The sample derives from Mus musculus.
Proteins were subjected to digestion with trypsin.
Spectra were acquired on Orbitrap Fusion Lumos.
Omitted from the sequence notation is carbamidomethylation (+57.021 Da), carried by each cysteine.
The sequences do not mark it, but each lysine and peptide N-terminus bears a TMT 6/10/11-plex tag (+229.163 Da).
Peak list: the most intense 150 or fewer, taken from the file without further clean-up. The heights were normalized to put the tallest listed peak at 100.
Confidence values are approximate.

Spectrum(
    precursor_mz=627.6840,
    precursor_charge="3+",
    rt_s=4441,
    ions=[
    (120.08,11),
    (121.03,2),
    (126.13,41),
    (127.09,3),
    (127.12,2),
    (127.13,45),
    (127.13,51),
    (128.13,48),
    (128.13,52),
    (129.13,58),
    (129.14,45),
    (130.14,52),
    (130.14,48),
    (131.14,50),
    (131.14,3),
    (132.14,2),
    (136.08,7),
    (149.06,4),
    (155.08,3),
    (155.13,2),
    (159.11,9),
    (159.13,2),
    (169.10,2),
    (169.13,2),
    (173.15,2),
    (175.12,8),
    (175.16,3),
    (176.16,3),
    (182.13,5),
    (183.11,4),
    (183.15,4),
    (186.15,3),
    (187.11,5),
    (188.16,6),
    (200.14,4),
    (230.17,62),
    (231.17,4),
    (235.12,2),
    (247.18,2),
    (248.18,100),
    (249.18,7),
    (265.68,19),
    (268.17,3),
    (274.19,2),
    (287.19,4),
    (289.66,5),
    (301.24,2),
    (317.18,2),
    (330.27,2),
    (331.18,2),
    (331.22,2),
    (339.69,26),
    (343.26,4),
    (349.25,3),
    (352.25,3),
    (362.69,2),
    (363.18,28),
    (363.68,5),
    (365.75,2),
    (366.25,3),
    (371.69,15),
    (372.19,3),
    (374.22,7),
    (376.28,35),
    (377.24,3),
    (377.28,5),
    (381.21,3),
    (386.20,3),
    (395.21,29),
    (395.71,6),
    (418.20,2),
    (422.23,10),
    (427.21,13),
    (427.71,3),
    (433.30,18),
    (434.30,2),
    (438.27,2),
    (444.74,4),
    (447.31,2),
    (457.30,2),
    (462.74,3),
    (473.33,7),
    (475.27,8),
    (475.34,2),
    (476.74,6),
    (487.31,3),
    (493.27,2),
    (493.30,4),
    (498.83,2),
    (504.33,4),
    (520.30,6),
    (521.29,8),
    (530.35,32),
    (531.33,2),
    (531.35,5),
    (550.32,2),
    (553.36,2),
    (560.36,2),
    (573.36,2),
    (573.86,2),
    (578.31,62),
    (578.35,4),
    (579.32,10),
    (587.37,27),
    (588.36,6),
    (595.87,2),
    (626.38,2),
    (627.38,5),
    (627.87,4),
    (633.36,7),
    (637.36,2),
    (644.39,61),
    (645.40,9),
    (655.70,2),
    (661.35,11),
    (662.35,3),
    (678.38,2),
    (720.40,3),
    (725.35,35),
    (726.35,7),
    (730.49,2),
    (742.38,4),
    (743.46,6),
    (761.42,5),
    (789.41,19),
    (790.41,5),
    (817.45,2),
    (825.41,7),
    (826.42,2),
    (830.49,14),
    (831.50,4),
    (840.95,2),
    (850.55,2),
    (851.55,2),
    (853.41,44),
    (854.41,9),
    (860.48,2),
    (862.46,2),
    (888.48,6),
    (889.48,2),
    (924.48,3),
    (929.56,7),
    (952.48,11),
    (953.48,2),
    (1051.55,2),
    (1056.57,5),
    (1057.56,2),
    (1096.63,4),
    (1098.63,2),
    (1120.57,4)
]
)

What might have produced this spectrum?
GSFGM[Oxidation]QVVSVGGPGK - 99%

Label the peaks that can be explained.
230.17 [cleaved tag]; 578.31 [b4]; 644.39 [y5]; 129.13 [reporter]; 130.14 [reporter]; 128.13 [reporter]; 127.13 [reporter]; 131.14 [reporter]; 128.13 [reporter]; 130.14 [reporter]; 127.13 [reporter]; 129.14 [reporter]; 853.41 [b6]; 126.13 [reporter]; 725.35 [b5]; 376.28 [y1]; 530.35 [y3]; 587.37 [y4]; 789.41 [y14-17^2]; 265.68 [y3^2]; 433.30 [y2]; 830.49 [y7]; 952.48 [b7]; 120.08 [Imm-F]; 661.35 [b5-64]; 579.32 [b4 iso1]; 645.40 [y5 iso1]; 159.11 [int(VS-28)]; 854.41 [b6 iso1]; 521.29 [b3]; 825.41 [a6]; 929.56 [y8]; 726.35 [b5 iso1]; 374.22 [b2]; 888.48 [b7-64]; 743.46 [y6]; 187.11 [int(VS)]; 377.28 [y1 iso1]; 531.35 [y3 iso1]; 1120.57 [b9-18]; 831.50 [y7 iso1]; 493.30 [a3]; 287.19 [b1]; 231.17 [cleaved tag iso1]; 662.35 [b5-64 iso1]; 131.14 [reporter]; 924.48 [a7]; 127.09 [int(GP-28)]; 155.08 [int(GP)]; 1051.55 [b8]; 169.10 [int(VS-18)]; 132.14 [reporter iso1]; 826.42 [a6 iso1]; 889.48 [b7-64 iso1]; 434.30 [y2 iso1]; 127.12 [reporter]; 550.32 [a4]; 953.48 [b7 iso1]

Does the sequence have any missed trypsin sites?
Missed cleavages: none.

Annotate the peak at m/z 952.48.
The ion at m/z 952.48 is b7, corresponding to the first 7 residues (GSFGMQV), charge 1+.

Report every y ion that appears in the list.
y1, y2, y3, y4, y5, y6, y7 and y8.

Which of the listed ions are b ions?
b1, b2, b3, b4, b5, b6, b7 and b8.